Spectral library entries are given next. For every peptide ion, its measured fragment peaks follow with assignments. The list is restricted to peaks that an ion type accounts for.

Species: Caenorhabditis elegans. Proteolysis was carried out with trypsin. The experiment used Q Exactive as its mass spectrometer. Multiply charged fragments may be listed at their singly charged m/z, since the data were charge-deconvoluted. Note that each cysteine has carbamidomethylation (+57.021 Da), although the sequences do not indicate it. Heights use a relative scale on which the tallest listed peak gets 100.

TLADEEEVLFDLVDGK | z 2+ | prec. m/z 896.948
147.112	4	y(1)
187.144	100	a(2)
197.128	2	b(2)-H2O
204.134	16	y(2)
215.139	52	b(2)
245.075	2	int. DE
259.091	6	int. EE
286.175	6	b(3)
300.157	3	int. LAD
316.113	5	int. ADE
319.159	24	y(3)
328.188	2	int. DLV
376.188	5	int. LFD
388.131	2	int. EEE
401.204	4	b(4)
418.226	10	y(4)
445.156	2	int. ADEE
475.253	3	int. VLFD
531.309	17	y(5)
646.338	15	y(6)
793.412	33	y(7)
887.390	3	b(8)
906.489	46	y(8)
1005.559	16	y(9)
1134.598	13	y(10)
1263.641	8	y(11)
1507.714	9	y(13)
1578.755	8	y(14)
1579.747	10	y(14) 13C
P(correct): 0.99